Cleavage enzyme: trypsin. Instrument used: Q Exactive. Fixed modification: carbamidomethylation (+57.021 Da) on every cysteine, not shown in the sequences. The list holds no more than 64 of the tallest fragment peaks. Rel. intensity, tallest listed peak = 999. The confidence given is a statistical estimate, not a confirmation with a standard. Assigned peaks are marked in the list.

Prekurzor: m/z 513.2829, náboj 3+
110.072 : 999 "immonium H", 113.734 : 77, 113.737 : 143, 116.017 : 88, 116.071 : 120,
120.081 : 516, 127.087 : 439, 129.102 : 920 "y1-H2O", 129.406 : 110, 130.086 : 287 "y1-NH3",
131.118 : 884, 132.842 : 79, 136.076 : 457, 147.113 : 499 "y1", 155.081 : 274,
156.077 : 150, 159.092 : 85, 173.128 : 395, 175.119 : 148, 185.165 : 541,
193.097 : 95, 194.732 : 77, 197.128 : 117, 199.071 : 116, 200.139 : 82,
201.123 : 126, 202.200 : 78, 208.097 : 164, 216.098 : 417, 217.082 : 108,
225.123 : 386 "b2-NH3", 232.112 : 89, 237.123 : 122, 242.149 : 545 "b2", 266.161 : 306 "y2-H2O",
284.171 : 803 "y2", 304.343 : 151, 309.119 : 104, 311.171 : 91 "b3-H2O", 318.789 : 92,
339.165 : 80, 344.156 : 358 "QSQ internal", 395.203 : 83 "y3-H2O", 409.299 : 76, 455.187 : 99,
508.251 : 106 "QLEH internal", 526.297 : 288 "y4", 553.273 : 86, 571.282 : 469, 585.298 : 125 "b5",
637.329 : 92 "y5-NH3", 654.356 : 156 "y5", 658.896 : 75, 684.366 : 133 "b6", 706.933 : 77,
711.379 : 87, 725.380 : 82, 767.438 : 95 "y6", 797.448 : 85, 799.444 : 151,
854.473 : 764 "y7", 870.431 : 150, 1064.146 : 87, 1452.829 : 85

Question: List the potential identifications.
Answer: LQSQQVSLQLEHK
Chance of being right: 0.99
Next best: none in contention

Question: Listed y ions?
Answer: y1, y2, y4, y5, y6 and y7.

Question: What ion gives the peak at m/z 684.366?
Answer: m/z 684.366, ion b6, the first 6 residues (LQSQQV), charge 1+.

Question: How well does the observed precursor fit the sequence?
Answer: The mass error is +0.6 ppm, as the calculated m/z is 513.2826.